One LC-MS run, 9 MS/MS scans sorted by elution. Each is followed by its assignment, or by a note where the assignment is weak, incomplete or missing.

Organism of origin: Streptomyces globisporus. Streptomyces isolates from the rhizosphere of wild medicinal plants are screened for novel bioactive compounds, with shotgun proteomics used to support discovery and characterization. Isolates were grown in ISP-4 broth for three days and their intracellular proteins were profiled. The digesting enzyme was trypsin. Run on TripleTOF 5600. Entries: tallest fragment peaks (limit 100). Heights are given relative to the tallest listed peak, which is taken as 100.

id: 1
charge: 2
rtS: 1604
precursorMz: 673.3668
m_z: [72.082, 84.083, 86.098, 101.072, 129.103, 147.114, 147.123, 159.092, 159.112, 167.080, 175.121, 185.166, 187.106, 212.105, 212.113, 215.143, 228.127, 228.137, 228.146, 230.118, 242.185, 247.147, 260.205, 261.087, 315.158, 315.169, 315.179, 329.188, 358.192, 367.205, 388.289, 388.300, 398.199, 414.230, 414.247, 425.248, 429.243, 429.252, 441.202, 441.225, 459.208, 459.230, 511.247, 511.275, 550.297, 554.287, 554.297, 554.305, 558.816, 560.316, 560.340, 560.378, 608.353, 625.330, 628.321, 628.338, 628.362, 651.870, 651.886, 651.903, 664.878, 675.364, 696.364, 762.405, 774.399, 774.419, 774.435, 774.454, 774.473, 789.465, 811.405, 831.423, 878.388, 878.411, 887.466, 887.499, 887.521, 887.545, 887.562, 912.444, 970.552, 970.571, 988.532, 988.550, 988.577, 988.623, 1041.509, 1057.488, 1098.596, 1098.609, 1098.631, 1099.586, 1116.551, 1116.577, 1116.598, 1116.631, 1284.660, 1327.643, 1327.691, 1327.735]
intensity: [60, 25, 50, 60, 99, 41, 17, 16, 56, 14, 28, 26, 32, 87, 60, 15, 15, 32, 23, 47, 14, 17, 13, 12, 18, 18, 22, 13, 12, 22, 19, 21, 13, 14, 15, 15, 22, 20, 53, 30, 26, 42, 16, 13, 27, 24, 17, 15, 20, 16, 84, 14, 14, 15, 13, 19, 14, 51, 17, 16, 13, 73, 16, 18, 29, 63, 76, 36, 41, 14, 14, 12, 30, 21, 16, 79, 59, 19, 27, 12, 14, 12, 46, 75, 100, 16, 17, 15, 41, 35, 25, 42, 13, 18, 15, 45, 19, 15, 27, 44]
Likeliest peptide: (carb)-SVQTLVDGDKLK
Estimated confidence: 85%
Interpreted peaks:
72.08  imm(V)
86.10  imm(L/I)
101.07  imm(Q)
129.10  y1-H2O
147.11  y1
212.11  b2-H2O
230.12  b2
242.19  y2-H2O
329.19  y6-H2O++
388.29  y3
441.20  b4-H2O
550.30  y10-NH3++
554.30  b5-H2O
558.82  y10++
560.34  y5
608.35  y11++
675.36  y6
774.44  y7
887.52  y8
970.55  y9-H2O
988.58  y9
1098.61  y10-H2O
1099.59  y10-NH3
1116.63  y10

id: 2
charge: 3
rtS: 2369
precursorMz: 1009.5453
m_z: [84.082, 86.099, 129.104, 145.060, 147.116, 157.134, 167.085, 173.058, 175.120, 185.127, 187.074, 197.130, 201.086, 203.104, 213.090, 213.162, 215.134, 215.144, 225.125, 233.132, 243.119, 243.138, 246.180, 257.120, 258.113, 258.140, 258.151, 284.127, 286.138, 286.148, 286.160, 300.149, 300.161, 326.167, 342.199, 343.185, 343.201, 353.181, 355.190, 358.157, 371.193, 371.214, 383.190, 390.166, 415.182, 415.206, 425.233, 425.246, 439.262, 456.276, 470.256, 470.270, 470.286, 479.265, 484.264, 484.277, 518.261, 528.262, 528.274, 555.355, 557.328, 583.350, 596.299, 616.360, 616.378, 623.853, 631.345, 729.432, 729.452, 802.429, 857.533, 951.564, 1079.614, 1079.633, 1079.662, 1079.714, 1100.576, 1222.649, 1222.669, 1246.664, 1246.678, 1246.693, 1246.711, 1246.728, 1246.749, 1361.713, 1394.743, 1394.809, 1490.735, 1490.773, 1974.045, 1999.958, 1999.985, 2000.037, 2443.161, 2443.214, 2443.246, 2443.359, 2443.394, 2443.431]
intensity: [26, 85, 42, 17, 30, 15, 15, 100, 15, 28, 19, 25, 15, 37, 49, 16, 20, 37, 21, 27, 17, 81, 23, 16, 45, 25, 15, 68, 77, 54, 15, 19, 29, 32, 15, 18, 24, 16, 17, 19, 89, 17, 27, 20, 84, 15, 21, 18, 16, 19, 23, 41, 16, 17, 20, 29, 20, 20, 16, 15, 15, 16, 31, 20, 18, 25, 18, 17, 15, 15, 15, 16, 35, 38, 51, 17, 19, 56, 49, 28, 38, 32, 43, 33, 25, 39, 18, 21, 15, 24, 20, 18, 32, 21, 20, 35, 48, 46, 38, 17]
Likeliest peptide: LAGELVPDAVNVQGGVIAEDVRPGLPLAEK
Estimated confidence: 60%
Interpreted peaks:
84.08  imm(K-NH3)
86.10  imm(L/I)
129.10  y1-H2O
157.13  a2
185.13  b2
258.14  y2-H2O
343.20  a4
353.18  b4-H2O
371.19  b4
484.28  b5
555.36  a6
557.33  y5
583.35  b6
1079.66  y10
1222.67  y24++
1394.74  y13

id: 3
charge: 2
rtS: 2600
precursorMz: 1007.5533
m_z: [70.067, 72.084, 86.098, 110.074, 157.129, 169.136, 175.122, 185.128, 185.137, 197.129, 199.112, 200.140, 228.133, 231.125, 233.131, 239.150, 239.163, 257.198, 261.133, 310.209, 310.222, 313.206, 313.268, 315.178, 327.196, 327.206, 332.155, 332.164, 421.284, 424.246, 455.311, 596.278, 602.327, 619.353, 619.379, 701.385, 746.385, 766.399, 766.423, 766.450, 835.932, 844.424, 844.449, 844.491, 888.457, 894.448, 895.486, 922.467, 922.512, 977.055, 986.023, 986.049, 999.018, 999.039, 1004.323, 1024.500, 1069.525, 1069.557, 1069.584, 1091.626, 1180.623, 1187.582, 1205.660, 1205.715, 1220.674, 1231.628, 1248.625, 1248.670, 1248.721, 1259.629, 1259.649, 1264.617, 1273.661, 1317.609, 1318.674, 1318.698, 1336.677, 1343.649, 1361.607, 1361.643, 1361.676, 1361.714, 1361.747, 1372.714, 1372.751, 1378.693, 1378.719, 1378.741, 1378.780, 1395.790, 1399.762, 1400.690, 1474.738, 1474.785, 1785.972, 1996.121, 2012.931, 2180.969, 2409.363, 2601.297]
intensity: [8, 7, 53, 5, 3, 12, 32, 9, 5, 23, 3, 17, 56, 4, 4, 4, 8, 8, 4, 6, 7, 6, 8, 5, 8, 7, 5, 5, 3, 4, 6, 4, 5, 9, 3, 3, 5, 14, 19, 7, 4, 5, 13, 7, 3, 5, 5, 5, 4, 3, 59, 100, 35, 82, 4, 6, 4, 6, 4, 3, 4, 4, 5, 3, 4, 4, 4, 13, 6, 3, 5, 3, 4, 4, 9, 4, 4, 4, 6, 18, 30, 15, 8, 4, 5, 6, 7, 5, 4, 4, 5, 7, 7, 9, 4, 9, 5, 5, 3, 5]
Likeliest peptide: (carb)-AIVPVLPTREEFPYAIR
Estimated confidence: 80%
Interpreted peaks:
70.07  imm(P)
86.10  imm(L/I)
175.12  y1
200.14  a2
228.13  b2
310.21  int(IVP)
327.21  b3
602.33  y5-NH3
619.35  y5
766.42  y6
835.93  y14-NH3++
844.45  y14++
999.04  parent-NH3++
1024.50  y8
1180.62  y9
1248.67  b11
1264.62  y10-NH3
1361.68  y11-NH3
1378.72  y11
1378.74  b12-NH3
1395.79  b12
1474.79  b13-H2O

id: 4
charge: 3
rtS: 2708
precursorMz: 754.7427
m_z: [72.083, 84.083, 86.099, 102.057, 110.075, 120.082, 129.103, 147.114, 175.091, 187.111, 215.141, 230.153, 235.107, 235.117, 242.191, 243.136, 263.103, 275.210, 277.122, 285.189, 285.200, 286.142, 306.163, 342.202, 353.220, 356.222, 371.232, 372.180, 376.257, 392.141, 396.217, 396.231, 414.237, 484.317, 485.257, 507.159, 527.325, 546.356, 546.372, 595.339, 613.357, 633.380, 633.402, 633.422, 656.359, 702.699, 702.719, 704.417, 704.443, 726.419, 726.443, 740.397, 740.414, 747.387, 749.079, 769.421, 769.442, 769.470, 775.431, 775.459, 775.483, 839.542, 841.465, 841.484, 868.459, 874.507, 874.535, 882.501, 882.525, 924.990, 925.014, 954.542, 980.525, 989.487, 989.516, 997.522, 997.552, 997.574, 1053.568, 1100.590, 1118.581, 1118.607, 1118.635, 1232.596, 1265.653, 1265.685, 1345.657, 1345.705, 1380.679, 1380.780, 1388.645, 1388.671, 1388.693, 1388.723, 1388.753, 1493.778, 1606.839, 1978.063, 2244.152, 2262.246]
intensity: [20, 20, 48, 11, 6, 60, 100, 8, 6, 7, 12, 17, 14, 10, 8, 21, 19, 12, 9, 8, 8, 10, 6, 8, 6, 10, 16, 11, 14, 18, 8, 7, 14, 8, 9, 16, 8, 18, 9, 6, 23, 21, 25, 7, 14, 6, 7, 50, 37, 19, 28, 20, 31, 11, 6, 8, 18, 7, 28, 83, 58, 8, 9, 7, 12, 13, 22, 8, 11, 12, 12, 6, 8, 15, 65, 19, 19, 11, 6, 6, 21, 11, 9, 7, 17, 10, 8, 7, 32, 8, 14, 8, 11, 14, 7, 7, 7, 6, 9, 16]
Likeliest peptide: (carb)-LKELELIDFEDVAASGLTKK
Estimated confidence: 85%
Interpreted peaks:
72.08  imm(V)
86.10  imm(L/I)
120.08  imm(F)
129.10  a1
147.11  y1
235.11  int(DF-CO)
263.10  int(DF)
275.21  y2
285.19  b2
342.20  int(LID)
376.26  y3
396.23  b3-H2O
414.24  b3
485.26  int(ELEL)
527.33  b4
546.36  y5
633.40  y6
656.36  b5
702.72  y19+++
704.44  y7
747.39  y14++
749.08  parent-NH3+++
769.44  b6
775.46  y8
868.46  y16++
874.54  y9
882.53  b7
924.99  y17++
980.53  b8-NH3
989.52  y18++
997.55  b8
1053.57  y19++
1100.59  y11-H2O
1118.61  y11
1265.69  y12
1380.68  y13
1388.69  b11
1493.78  y14
1606.84  y15
1978.06  y18

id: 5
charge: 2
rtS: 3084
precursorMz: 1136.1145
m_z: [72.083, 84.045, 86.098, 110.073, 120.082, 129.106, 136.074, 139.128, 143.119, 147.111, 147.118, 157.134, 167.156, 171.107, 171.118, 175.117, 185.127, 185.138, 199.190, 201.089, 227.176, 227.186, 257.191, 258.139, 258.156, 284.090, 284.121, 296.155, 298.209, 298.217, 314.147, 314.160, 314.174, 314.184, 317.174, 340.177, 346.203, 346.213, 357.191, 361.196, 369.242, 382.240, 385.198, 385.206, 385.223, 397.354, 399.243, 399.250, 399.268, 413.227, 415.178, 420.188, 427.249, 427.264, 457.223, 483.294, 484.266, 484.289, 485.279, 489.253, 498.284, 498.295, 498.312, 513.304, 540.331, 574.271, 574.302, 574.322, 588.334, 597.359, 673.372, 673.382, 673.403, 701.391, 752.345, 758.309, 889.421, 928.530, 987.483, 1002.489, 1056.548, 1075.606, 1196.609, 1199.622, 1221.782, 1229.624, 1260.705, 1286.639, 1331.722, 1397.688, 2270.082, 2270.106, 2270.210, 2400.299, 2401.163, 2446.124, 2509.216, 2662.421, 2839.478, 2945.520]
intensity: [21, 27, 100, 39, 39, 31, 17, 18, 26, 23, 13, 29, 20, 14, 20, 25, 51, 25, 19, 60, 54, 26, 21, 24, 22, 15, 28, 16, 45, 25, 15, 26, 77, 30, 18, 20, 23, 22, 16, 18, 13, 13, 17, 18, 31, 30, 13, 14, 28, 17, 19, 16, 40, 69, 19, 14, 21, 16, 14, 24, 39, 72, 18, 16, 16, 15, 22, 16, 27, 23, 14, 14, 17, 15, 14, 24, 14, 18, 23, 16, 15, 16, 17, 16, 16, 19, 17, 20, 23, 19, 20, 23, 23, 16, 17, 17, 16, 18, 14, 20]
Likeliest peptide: ILAELAVN(deam)DANAFAALVEVAQK
Estimated confidence: 85%
Interpreted peaks:
72.08  imm(V)
84.05  imm(E-H2O)
86.10  imm(L/I)
120.08  imm(F)
147.11  y1
227.18  b2
258.14  y2-NH3
298.21  b3
346.21  y3
385.21  int(AELA)
427.25  b4
427.26  y4-H2O
540.33  b5
574.32  y5
673.38  y6
928.53  y9
1075.61  y10
1196.61  b12
1260.71  y12
1331.72  y13
1397.69  b14-NH3

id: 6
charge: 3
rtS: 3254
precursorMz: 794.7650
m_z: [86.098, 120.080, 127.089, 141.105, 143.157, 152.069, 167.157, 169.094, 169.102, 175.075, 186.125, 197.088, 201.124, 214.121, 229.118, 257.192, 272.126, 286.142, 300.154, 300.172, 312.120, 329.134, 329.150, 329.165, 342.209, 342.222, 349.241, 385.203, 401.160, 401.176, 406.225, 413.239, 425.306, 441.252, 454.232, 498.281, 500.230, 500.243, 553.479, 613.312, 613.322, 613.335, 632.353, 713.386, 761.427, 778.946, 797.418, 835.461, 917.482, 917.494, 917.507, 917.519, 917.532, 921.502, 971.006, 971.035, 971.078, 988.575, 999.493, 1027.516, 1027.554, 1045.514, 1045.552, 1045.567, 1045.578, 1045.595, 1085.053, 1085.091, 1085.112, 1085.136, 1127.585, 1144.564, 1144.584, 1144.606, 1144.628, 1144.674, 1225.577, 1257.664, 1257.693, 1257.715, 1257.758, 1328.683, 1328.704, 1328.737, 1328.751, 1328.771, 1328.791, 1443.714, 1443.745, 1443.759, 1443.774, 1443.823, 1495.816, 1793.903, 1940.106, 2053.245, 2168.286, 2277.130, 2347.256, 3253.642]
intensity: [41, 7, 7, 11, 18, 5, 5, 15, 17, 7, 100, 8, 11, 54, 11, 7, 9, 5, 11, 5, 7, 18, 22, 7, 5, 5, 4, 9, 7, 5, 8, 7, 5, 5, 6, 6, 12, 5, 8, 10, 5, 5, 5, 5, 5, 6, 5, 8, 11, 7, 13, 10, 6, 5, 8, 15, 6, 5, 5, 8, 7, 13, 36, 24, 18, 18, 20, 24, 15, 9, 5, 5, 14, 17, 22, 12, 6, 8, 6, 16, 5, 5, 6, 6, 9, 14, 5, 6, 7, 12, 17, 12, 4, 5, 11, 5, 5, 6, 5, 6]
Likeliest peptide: NVDLGDVLIDALVGAGVEEVKTR
Estimated confidence: 99%
Interpreted peaks:
86.10  imm(L/I)
186.13  a2
214.12  b2
272.13  int(GDV)
286.14  int(DLG)
300.15  int(IDA)
312.12  b3-NH3
329.15  b3
413.24  int(LIDA)
713.39  y14-H2O++
761.43  y6
778.95  y15++
917.51  y8
921.50  b9-H2O
971.04  y19++
1027.55  y10-H2O
1045.55  b21-NH3++
1045.57  y10
1085.09  y21++
1127.59  y11-NH3
1144.63  y11
1257.72  y12
1328.75  y13
1443.77  y14

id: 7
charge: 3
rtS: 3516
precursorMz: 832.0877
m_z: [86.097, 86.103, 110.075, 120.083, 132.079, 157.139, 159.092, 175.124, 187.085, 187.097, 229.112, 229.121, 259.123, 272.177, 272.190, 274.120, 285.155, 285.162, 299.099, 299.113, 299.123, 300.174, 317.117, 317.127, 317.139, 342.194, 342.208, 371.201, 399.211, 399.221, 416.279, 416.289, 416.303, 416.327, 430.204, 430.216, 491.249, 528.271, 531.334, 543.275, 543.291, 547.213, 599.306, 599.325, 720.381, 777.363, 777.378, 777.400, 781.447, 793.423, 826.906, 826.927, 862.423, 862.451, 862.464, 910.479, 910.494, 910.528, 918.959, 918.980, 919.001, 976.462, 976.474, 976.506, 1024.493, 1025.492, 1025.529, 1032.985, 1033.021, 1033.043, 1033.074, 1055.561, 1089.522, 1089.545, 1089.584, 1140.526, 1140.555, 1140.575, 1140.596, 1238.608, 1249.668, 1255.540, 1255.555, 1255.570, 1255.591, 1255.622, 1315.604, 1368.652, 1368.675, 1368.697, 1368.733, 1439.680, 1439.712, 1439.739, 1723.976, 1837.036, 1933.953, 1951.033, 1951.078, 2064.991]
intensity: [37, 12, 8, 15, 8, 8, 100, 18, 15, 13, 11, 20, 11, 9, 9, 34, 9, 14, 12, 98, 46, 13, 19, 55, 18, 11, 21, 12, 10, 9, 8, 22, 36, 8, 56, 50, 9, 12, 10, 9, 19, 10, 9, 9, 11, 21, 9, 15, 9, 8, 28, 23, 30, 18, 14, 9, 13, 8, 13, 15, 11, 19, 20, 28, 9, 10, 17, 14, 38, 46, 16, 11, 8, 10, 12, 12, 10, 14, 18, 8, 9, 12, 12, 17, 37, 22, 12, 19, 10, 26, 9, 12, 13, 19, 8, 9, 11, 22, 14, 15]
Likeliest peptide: (carb)-SWLLDLAVNALDDDEHLDKLR
Estimated confidence: 90%
Interpreted peaks:
86.10  imm(L/I)
159.09  imm(W)
285.16  int(AVN)
299.11  b2-H2O
317.13  b2
399.22  int(DLAV)
416.30  y3
430.20  b3
531.33  y4
543.29  b4
777.38  y13++
826.91  y14++
862.42  y15++
910.48  y16-NH3++
910.49  y7
918.98  y16++
976.47  y17++
1025.53  y8
1033.02  y18++
1055.56  b9
1089.58  y19++
1140.56  y9
1255.59  y10
1368.68  y11
1439.71  y12
1933.95  y17-H2O

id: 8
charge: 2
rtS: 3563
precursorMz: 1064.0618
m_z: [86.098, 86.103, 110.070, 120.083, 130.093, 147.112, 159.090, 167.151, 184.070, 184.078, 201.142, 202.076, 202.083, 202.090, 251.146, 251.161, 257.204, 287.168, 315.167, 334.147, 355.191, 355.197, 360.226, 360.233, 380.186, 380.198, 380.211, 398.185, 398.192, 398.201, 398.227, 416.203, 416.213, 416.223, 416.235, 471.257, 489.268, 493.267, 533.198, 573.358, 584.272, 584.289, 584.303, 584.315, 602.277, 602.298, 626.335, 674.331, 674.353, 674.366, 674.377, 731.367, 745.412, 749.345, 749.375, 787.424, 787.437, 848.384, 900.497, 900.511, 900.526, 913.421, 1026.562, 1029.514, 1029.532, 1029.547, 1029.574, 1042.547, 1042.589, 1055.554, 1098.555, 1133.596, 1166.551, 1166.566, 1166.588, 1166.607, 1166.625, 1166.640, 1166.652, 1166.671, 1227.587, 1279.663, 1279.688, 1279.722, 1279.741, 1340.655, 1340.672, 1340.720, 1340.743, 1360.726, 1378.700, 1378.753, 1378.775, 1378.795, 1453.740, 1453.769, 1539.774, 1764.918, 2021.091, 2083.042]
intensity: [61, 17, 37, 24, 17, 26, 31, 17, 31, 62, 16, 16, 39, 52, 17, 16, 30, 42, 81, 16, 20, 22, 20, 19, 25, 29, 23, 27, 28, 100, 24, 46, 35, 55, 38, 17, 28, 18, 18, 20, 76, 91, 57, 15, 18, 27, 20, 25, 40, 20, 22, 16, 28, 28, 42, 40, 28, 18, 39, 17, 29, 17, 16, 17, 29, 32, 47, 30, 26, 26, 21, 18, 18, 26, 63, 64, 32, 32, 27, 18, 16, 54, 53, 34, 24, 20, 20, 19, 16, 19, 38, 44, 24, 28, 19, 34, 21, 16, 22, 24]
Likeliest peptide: (carb)-SALTWFVLHELLGQENVK
Estimated confidence: 90%
Interpreted peaks:
86.10  imm(L/I)
110.07  imm(H)
120.08  imm(F)
147.11  y1
159.09  imm(W)
184.07  b2-H2O
202.08  b2
287.17  a3
315.17  b3
360.23  y3
398.20  b4-H2O
416.21  b4
471.26  y4-H2O
489.27  y4
584.29  b5-H2O
602.30  b5
674.35  y6
749.38  b6
787.44  y7
900.51  y8
1029.55  y9
1055.55  parent-NH3++
1098.56  b9
1166.63  y10
1279.69  y11
1340.72  b11
1378.78  y12
1453.77  b12

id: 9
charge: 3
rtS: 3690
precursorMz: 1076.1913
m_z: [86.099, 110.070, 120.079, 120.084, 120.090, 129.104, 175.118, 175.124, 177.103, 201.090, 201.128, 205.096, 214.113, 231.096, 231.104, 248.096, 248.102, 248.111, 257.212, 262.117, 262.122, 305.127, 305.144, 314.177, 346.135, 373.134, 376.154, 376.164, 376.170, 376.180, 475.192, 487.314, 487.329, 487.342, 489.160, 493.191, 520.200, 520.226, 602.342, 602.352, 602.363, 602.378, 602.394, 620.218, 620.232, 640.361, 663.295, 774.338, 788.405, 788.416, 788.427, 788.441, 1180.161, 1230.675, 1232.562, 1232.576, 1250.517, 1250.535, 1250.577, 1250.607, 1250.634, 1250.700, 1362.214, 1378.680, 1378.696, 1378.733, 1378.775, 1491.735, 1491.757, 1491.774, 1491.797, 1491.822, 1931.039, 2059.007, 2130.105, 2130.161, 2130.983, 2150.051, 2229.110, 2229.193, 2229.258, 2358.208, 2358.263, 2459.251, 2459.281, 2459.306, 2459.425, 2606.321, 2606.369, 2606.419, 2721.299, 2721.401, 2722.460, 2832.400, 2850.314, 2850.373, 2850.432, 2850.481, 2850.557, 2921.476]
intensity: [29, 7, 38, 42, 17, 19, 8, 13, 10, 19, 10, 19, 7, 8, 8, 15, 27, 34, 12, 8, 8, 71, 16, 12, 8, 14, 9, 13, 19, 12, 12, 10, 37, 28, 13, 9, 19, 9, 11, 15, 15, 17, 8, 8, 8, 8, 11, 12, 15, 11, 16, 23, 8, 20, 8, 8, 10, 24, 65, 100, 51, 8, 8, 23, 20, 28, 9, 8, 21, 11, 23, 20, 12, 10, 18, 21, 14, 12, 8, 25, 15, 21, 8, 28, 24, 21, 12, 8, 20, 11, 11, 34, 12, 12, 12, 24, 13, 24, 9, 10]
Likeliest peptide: (carb)-GFGAEDFTEVAEIIAAALKPSYDADDLKAR
Estimated confidence: 40%
Interpreted peaks:
86.10  imm(L/I)
120.08  imm(F)
175.12  y1
248.10  b2
305.13  b3
373.13  int(GAED)
376.16  b4
487.33  y4
493.19  int(EDFT)
602.36  y5
620.23  b6
788.43  y7
1230.68  y23++
1232.58  y11-H2O
1250.61  y11
1378.70  y12
1491.77  y13
1931.04  y18